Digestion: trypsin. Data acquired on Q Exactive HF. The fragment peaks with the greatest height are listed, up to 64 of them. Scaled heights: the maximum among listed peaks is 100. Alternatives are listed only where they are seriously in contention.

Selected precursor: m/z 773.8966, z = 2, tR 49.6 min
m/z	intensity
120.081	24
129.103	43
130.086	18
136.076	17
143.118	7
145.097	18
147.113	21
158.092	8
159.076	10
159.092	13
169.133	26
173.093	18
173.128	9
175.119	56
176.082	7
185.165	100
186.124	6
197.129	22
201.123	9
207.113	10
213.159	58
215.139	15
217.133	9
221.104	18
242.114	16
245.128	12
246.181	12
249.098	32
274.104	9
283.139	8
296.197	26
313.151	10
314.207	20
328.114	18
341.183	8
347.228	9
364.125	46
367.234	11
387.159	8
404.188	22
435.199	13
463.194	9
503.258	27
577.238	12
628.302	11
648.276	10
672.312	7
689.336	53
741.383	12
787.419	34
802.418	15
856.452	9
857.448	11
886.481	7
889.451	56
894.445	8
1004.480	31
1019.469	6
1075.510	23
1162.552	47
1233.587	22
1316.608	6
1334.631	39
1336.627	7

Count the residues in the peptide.
14 amino acid residues.

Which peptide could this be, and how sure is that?
VITASADSIWVNDR
Assignment confidence: 0.99

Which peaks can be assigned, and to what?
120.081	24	unknown
129.103	43	unknown
130.086	18	unknown
136.076	17	unknown
143.118	7	unknown
145.097	18	int TA-CO
147.113	21	unknown
158.092	8	y1-NH3
159.076	10	int AS
159.092	13	W immonium
169.133	26	unknown
173.093	18	int TA
173.128	9	int SI-CO
175.119	56	y1
176.082	7	unknown
185.165	100	a2
186.124	6	unknown
197.129	22	int IT-H2O
201.123	9	int SI
207.113	10	unknown
213.159	58	b2
215.139	15	int IT
217.133	9	unknown
221.104	18	unknown
242.114	16	unknown
245.128	12	unknown
246.181	12	unknown
249.098	32	unknown
274.104	9	int SAD
283.139	8	unknown
296.197	26	b3-H2O
313.151	10	unknown
314.207	20	b3
328.114	18	unknown
341.183	8	unknown
347.228	9	unknown
364.125	46	unknown
367.234	11	b4-H2O
387.159	8	y3-NH3
404.188	22	y3
435.199	13	unknown
463.194	9	unknown
503.258	27	y4
577.238	12	unknown
628.302	11	unknown
648.276	10	unknown
672.312	7	y5-NH3
689.336	53	y5
741.383	12	unknown
787.419	34	unknown
802.418	15	y6
856.452	9	unknown
857.448	11	unknown
886.481	7	unknown
889.451	56	y7
894.445	8	unknown
1004.480	31	y8
1019.469	6	unknown
1075.510	23	y9
1162.552	47	y10
1233.587	22	y11
1316.608	6	y12-H2O
1334.631	39	y12
1336.627	7	unknown

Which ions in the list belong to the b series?
b2 and b3.

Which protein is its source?
Glycosyl hydrolase, putative (AFUA_2G00680, Q4WIT8, Aspergillus fumigatus), residues 326 to 339.

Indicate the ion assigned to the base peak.
Ion: a2. m/z: 185.165. Corresponds to the first 2 residues (VI), charge 1+, minus CO.